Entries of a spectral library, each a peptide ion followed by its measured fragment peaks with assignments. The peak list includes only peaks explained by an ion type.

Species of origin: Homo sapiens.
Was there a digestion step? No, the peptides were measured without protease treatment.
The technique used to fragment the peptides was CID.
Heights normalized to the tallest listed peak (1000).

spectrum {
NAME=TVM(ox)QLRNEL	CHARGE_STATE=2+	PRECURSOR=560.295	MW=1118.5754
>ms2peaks
173.1283 = 96 a2;
201.1234 = 79 b2;
244.0925 = 62 internal-NE;
276.1003 = 55 internal-M(ox)Q;
348.1580 = 48 b3;
375.1868 = 40 y3;
451.2290 = 70 y7-H2O++;
451.7248 = 86 y7-NH3++;
460.2360 = 875 y7++;
476.2159 = 44 b4;
485.7423 = 147 b8-H2O++;
486.2348 = 242 b8-NH3++;
494.7471 = 1000 b8++;
528.2936 = 153 parent-CH4SO++;
531.2883 = 351 y4;
571.2881 = 44 b5-H2O;
572.2729 = 71 b5-NH3;
589.3007 = 156 b5;
644.3712 = 165 y5;
745.4008 = 269 b6;
772.4304 = 273 y6;
855.4658 = 42 y7-CH4SO;
859.4449 = 96 b7;
902.4362 = 77 y7-NH3;
919.4644 = 475 y7;
971.4603 = 52 b8-NH3
}
Estimated confidence: 99%

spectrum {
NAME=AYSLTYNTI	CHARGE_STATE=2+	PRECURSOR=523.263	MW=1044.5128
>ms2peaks
207.1127 = 136 a2;
215.1385 = 36 y2-H2O;
216.0973 = 144 internal-NT;
233.1493 = 165 y2;
235.1073 = 157 b2;
278.1131 = 53 internal-YN;
322.1392 = 88 b3;
329.1811 = 217 y3-H2O;
347.1919 = 593 y3;
379.1606 = 53 internal-TYN;
417.2127 = 276 b4-H2O;
492.2448 = 690 y4-H2O;
518.2591 = 34 b5-H2O;
536.2705 = 481 b5;
593.2930 = 127 y5-H2O;
611.3025 = 486 y5;
681.3229 = 200 b6-H2O;
699.3339 = 1000 b6;
706.3755 = 33 y6-H2O;
793.4073 = 323 y7-H2O;
811.4160 = 70 y7;
813.3780 = 90 b7;
896.4127 = 95 b8-H2O;
914.4237 = 189 b8
}
Estimated confidence: 99%